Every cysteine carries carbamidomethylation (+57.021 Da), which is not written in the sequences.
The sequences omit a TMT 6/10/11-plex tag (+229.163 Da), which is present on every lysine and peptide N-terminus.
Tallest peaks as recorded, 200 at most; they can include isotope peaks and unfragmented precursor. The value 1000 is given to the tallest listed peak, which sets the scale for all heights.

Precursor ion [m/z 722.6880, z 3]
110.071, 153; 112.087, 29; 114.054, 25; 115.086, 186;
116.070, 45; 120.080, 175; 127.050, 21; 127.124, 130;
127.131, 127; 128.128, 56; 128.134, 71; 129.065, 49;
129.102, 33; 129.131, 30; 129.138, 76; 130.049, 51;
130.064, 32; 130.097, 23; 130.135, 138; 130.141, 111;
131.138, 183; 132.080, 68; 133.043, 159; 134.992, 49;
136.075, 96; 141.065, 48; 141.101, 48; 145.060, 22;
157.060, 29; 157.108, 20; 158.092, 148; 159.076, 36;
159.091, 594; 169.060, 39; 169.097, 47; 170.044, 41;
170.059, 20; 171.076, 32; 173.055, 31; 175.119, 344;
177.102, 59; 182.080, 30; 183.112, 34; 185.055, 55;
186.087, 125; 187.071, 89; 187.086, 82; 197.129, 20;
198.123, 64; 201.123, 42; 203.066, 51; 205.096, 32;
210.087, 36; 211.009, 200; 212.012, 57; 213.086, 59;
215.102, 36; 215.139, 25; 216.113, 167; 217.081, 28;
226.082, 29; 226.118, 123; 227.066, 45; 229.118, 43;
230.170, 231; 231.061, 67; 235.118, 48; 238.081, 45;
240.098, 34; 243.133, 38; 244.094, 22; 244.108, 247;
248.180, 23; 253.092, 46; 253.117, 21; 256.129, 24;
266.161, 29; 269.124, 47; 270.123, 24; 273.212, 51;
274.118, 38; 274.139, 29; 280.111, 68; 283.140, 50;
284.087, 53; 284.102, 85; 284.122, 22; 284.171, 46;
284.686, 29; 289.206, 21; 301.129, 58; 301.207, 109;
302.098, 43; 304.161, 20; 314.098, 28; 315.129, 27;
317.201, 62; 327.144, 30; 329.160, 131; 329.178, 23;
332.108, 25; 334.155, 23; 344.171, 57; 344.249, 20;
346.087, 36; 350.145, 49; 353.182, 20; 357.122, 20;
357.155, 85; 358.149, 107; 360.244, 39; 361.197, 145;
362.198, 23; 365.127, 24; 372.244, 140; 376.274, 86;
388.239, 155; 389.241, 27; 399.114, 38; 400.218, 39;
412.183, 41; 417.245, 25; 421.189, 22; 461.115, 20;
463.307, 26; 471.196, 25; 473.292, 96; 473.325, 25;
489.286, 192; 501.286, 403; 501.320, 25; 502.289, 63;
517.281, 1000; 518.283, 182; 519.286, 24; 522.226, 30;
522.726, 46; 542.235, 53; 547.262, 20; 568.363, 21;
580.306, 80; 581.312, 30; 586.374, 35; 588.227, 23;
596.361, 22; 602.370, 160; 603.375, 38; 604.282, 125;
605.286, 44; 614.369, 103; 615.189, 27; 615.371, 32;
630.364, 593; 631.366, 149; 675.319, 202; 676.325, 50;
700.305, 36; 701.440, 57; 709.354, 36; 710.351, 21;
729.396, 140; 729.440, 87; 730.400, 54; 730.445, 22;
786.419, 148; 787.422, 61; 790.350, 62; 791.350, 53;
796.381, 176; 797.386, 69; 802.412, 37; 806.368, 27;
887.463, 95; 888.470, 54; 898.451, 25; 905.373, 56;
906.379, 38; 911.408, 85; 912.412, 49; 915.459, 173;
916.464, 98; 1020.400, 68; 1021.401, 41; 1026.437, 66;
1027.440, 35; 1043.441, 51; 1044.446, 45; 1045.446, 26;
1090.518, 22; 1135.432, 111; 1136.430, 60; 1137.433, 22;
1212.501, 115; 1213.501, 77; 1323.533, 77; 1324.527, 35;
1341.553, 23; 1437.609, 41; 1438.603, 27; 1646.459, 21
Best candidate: SAELVPQGEDDSEYLER
Confidence: 0.99
PTMs: only the fixed ones; Monoisotopic mass: 2165.0327 Da; Precursor mass error: +4.4 ppm; Bonds covered: 14 of 16; Source protein: Endonuclease 8-like 2 (NEIL2, Q969S2); Species: Homo sapiens; Precursor neutral mass: 2165.042 Da; Order taken from the database: P6-Q7, G8-E9
Ion assignments: 112.09 [immonium R-NH3] | 127.12 [tag reporter] | 127.13 [tag reporter] | 128.13 [tag reporter] | 128.13 [tag reporter] | 129.13 [tag reporter] | 129.14 [tag reporter] | 130.14 [tag reporter] | 130.14 [tag reporter] | 131.14 [tag reporter] | 136.08 [immonium Y] | 157.11 [y1-H2O] | 158.09 [y1-NH3] | 175.12 [y1] | 230.17 [cleaved tag] | 283.14 [int. PQG] | 284.09 [int. GED-H2O] | 289.21 [a1] | 302.10 [int. GED] | 304.16 [y2] | 314.10 [int. DSE-H2O] | 315.13 [int. QGE] | 317.20 [b1] | 332.11 [int. DSE] | 360.24 [a2] | 388.24 [b2] | 389.24 [b2 M+1] | 400.22 [y3-NH3] | 412.18 [int. PQGE] | 417.25 [y3] | 489.29 [a3] | 517.28 [b3] | 518.28 [b3 M+1] | 519.29 [b3 M+2] | 580.31 [y4] | 581.31 [y4 M+1] | 602.37 [a4] | 603.38 [a4 M+1] | 630.36 [b4] | 631.37 [b4 M+1] | 701.44 [a5] | 709.35 [y5] | 710.35 [y5 M+1] | 729.44 [b5] | 730.45 [b5 M+1] | 796.38 [y6] | 797.39 [y6 M+1] | 911.41 [y7] | 912.41 [y7 M+1] | 1026.44 [y8] | 1027.44 [y8 M+1] | 1212.50 [y10] | 1213.50 [y10 M+1] | 1323.53 [y11-NH3] | 1324.53 [y11-NH3 M+1] | 1437.61 [y12] | 1438.60 [y12 M+1]

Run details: Species sampled: Homo sapiens. The sample was digested using trypsin. The instrument was Q Exactive.